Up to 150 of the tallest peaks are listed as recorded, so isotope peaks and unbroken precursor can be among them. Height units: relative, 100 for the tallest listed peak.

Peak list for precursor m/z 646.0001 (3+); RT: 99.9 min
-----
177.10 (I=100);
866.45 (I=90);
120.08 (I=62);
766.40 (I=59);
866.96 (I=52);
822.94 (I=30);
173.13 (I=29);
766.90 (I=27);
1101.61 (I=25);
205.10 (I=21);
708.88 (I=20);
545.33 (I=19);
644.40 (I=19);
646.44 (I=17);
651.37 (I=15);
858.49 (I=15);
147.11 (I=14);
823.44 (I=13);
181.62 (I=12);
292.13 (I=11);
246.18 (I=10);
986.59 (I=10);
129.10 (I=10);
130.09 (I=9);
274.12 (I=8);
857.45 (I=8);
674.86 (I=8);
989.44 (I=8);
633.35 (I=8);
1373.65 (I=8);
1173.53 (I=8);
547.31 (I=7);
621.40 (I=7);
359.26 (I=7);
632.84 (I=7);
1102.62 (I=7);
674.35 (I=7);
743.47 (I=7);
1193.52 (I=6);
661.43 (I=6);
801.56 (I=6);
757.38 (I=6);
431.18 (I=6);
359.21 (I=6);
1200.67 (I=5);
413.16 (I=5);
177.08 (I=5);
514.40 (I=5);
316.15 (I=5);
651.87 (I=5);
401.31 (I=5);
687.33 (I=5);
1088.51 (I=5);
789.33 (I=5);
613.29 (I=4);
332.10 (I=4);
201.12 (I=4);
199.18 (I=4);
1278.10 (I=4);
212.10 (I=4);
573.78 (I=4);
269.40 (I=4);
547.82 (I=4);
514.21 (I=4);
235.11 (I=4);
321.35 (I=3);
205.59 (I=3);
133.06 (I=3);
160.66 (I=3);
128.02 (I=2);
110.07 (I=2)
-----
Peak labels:
147.11 → y1
246.18 → y2
359.26 → y3
545.33 → y5
644.40 → y6
743.47 → y7
858.49 → y8
986.59 → y9
1101.61 → y10
651.37 → y12^2
708.88 → y13^2
766.40 → y14^2
822.94 → y15^2
866.45 → y16^2
205.10 → b2
292.13 → b3
1193.52 → b11
129.10 → y1-H2O
130.09 → y1-NH3
757.38 → y14-H2O^2
857.45 → y16-H2O^2
274.12 → b3-H2O
1373.65 → b13-H2O
687.33 → b13-H2O^2
177.10 → a2
173.13 → internal-SI-CO
201.12 → internal-SI
235.11 → internal-FS
316.15 → internal-SID
431.18 → internal-SIDD
120.08 → immonium F
651.87 → y12^2+i
766.90 → y14^2+i
823.44 → y15^2+i
866.96 → y16^2+i
1102.62 → y10+i
Candidate: GFSIDDTVDKDVVGELVK
Estimated confidence: very strong
Mods: none
Elemental formula: C85H138N20O31
Theoretical neutral mass: 1934.9837 Da
Error: -2.7 ppm
Intensity explained: 79%
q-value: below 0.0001
Residues the ladder does not order: G1-F2, T7-V8, G14-E15

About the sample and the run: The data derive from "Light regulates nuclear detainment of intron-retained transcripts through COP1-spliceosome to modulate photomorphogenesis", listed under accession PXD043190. Taxonomy: Arabidopsis thaliana. Sample conditions: genotype: DCS2 overexpression (YFP tag); treatment: immunoprecipitation bait DCS2 (YFP tag). Digestion enzyme: trypsin. Run on Orbitrap Fusion, fragmented with HCD.